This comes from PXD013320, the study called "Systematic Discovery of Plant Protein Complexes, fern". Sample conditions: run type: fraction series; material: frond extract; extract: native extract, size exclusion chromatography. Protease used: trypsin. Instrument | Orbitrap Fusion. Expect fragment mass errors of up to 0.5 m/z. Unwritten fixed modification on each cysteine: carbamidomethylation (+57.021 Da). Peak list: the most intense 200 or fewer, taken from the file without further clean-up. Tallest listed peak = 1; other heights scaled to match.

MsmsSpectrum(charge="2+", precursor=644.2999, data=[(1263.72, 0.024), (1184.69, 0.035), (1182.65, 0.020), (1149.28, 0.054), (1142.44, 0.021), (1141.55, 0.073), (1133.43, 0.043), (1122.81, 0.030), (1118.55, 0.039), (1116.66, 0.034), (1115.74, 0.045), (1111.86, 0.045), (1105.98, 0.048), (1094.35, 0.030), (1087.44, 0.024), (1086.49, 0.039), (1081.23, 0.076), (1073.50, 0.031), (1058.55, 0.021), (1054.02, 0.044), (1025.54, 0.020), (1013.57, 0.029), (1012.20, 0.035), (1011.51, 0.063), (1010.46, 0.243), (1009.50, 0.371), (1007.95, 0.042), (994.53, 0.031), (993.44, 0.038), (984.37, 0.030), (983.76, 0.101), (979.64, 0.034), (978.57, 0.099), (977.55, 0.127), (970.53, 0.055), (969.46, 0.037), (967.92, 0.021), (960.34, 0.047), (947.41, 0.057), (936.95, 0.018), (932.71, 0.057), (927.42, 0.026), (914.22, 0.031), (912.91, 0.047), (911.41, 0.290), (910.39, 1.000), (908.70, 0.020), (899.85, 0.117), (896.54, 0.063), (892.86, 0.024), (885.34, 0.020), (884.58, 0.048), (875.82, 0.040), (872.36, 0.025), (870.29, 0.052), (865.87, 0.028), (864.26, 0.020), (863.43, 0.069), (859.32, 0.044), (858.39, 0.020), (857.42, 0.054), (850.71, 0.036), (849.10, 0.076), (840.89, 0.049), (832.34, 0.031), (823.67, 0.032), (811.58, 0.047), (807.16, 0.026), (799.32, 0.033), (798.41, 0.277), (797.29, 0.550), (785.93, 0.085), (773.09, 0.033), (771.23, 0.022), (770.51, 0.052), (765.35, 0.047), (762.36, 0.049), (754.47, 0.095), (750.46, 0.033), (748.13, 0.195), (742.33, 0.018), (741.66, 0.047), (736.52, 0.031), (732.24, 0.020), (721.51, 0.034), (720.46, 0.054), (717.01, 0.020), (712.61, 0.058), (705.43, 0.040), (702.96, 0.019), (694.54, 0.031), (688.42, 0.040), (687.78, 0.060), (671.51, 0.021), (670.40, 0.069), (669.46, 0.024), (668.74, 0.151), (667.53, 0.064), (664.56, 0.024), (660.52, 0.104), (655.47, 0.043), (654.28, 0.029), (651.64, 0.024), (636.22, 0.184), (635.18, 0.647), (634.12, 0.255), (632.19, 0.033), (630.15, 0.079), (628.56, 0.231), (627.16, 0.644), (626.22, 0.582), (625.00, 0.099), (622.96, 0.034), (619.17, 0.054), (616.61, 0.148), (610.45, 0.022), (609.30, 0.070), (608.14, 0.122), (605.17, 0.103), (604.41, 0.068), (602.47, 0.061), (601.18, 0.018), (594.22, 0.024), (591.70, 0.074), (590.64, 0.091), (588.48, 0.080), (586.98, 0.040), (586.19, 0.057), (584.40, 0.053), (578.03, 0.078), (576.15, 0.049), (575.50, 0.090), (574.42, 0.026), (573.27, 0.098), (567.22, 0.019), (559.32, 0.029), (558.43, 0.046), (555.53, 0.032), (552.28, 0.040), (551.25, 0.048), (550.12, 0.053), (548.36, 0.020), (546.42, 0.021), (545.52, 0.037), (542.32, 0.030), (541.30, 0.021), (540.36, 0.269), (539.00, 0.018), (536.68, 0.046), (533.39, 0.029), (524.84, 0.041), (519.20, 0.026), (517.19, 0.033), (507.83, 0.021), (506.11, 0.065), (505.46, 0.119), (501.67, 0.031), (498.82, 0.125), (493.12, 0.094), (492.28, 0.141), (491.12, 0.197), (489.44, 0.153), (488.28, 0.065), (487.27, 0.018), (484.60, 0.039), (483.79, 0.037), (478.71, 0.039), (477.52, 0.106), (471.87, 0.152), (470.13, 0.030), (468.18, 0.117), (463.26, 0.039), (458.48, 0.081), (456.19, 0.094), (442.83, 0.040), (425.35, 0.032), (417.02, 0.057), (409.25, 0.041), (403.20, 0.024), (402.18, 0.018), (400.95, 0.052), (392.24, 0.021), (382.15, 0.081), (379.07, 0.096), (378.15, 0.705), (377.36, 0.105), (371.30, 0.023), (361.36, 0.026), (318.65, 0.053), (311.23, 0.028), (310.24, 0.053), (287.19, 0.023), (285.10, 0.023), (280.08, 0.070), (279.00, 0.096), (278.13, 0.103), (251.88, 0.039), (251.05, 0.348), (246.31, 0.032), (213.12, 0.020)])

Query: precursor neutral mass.
That works out to 1286.585 Da: (m/z − 1.00728) × 2.

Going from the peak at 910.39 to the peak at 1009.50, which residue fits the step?
The residue mass of valine (V) is 99.07, which matches the gap of 99.11.

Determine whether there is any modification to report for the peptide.
No modifications to list.

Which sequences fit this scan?
  DYVIQEDFMK (99%)

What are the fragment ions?
251.05 a(2)+; 278.13 y(2)+; 378.15 b(3)+; 379.07 b(3)+ 13C; 463.26 a(4)+; 491.12 b(4)+; 505.46 y(8)++; 540.36 y(4)+; 541.30 y(4)+ 13C; 635.18 precursor-H2O++; 797.29 y(6)+; 798.41 y(6)+ 13C; 863.43 b(7)+; 864.26 b(7)+ 13C; 910.39 y(7)+; 911.41 y(7)+ 13C; 993.44 b(8)-NH3+; 1009.50 y(8)+; 1010.46 b(8)+; 1011.51 b(8)+ 13C; 1141.55 b(9)+; 1142.44 b(9)+ 13C

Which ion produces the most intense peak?
The ion y(7)+ accounts for m/z 910.39: the last 7 residues (IQEDFMK), charge 1+.

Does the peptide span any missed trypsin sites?
There are none.